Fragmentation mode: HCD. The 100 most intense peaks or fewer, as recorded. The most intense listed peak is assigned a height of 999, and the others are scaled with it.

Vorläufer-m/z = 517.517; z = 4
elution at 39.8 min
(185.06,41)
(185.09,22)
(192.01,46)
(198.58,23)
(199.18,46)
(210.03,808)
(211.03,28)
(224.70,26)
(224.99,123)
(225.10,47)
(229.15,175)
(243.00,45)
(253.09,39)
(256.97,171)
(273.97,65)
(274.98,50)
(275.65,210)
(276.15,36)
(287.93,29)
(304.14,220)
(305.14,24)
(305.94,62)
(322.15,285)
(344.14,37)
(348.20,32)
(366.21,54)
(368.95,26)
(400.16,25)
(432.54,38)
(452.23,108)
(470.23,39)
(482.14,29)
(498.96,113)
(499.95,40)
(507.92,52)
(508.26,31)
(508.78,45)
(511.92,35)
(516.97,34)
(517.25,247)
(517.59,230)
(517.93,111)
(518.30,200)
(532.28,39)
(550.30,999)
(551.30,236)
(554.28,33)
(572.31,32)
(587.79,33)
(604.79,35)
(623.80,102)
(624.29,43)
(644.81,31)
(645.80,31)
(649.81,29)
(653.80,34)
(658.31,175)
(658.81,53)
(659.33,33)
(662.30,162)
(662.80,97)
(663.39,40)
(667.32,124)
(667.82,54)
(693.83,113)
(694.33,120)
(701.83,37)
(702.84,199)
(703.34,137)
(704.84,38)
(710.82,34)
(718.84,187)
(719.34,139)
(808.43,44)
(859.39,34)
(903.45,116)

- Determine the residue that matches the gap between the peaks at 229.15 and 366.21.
  The observed gap, 137.06, agrees with the residue mass of histidine (H), 137.06.

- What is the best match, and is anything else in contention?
  KKADEPSFIDDSAIPSHPL, very high, 99%

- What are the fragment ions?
  229.15 y(2), 366.21 y(3), 550.30 y(5), 275.65 y(5)++, 663.39 y(6), 572.31 b(5), 903.45 b(8), 452.23 b(8)++, 508.78 b(9)++, 623.80 b(11)++, 667.32 b(12)++, 702.84 b(13)++, 532.28 y(5)-H2O, 658.31 b(12)-H2O++, 693.83 b(13)-H2O++, 694.33 b(13)-NH3++, 185.09 internal PS, 225.10 internal SH, 304.14 internal PSH-H2O, 322.15 internal PSH, 344.14 internal IDD, 276.15 y(5)++ M+1, 305.14 internal PSH-H2O M+1, 551.30 y(5) M+1, 658.81 b(12)-H2O++ M+1, 667.82 b(12)++ M+1, 703.34 b(13)++ M+1

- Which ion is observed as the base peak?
  Ion: y(5). m/z: 550.30. Corresponds to the last 5 residues (PSHPL), charge 1+.